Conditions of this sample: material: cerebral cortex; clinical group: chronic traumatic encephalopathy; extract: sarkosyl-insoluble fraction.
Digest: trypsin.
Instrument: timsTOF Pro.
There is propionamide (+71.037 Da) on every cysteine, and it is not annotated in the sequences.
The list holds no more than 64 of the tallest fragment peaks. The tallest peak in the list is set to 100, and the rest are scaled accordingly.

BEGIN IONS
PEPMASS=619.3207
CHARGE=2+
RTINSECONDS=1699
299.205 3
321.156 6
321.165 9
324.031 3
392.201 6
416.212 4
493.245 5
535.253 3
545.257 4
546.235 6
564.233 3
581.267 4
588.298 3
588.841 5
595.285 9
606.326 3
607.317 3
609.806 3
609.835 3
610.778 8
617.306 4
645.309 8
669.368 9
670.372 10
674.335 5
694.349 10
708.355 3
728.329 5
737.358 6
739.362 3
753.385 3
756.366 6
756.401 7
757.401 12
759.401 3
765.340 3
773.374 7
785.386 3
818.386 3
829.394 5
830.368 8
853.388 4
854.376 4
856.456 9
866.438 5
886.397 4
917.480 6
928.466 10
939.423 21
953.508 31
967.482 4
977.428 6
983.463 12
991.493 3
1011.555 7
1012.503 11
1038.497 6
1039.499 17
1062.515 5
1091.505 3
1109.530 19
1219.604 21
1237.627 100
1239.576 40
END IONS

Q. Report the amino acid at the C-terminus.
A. Lysine, K.

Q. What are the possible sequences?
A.
  KAVSDMLTACK (0.99)

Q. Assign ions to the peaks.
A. 299.205: b3; 321.156: y2; 392.201: y3; 493.245: y4; 606.326: y5; 737.358: y6; 917.480: b9; 939.423: y8; 1038.497: y9; 1091.505: b10; 1109.530: y10; 1237.627: parent